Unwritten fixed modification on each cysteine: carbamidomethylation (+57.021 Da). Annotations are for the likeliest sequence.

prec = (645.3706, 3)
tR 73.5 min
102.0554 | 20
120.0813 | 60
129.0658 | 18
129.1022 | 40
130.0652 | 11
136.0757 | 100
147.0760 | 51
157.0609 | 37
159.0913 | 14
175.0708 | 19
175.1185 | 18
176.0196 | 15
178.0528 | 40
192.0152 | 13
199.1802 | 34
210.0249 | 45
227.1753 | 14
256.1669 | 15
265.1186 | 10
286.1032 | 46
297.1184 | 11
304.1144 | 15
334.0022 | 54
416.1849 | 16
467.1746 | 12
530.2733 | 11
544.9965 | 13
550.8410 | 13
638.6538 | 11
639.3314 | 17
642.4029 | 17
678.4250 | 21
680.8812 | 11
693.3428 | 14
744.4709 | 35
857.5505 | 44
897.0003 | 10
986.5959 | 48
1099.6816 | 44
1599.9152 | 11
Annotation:
175.12 y1
744.47 y7
857.55 y8
986.60 y9
1099.68 y10
642.40 y12^2
175.07 b2
304.11 b3
467.17 b4
157.06 b2-H2O
286.10 b3-H2O
147.08 a2
199.18 int IL-CO
227.18 int IL
256.17 int IAA
102.06 immonium E
136.08 immonium Y
Sequence: SSEYIAAILELSALVAKR
How sure: 0.99
Formula: C87H148N22O27 | Theoretical neutral mass: 1933.0884 Da | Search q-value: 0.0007 | Residues whose order the peaks leave open: I5-A6, A7-I8, S12-K17

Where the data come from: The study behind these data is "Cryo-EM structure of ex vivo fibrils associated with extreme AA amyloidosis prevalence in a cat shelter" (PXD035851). Sample source (organism): Felis catus. Kidney amyloid fibrils extracted by collagenase digestion, Tris-EDTA homogenisation and water extraction; urea/DTT solubilised, alkylated, trypsin digested, C18 cleanup; nanoLC C18 70 min gradient, Q Exactive positive mode, top-10 HCD DDA. Sample details: strain: domestic short hair; material: kidney; health: AA amyloidosis with renal failure; setting: animal shelter. Proteins were cut into peptides with trypsin. The measurements used Q Exactive as the mass spectrometer and HCD for fragmentation.